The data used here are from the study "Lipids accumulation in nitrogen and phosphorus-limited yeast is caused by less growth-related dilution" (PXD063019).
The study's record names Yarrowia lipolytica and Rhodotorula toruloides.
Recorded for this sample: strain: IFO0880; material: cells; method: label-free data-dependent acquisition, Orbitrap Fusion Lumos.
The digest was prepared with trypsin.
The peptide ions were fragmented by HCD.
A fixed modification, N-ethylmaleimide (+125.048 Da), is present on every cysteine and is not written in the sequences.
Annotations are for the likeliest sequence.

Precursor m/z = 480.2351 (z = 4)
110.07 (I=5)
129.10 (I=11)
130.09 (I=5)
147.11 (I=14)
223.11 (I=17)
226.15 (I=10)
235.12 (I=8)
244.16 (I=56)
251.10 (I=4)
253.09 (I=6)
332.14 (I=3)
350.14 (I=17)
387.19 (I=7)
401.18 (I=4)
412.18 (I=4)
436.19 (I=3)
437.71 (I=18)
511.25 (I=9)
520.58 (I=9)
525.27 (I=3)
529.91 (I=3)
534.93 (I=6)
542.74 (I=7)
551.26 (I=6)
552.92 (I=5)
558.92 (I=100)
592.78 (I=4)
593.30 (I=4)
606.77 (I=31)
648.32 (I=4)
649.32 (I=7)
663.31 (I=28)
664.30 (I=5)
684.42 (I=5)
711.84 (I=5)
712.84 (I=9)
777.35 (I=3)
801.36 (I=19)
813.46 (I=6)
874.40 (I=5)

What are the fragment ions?
110.07 = imm H | 129.10 = y1-H2O+ | 130.09 = y1-NH3+ | 147.11 = y1+ | 223.11 = a2+ | 226.15 = y2-H2O+ | 235.12 = internal HP | 244.16 = y2+ | 251.10 = b2+ | 253.09 = internal HD | 350.14 = internal PHD | 401.18 = b6++ | 412.18 = internal PGEQ | 520.58 = b13+++ | 525.27 = internal PGEQL | 542.74 = b9++ | 558.92 = b14+++ | 593.30 = y5+ | 606.77 = b10++ | 663.31 = b11++ | 664.30 = b5+ | 711.84 = b12++ | 801.36 = b6+

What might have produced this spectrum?
SYEQRHPGEQLPHDPK
How sure: secure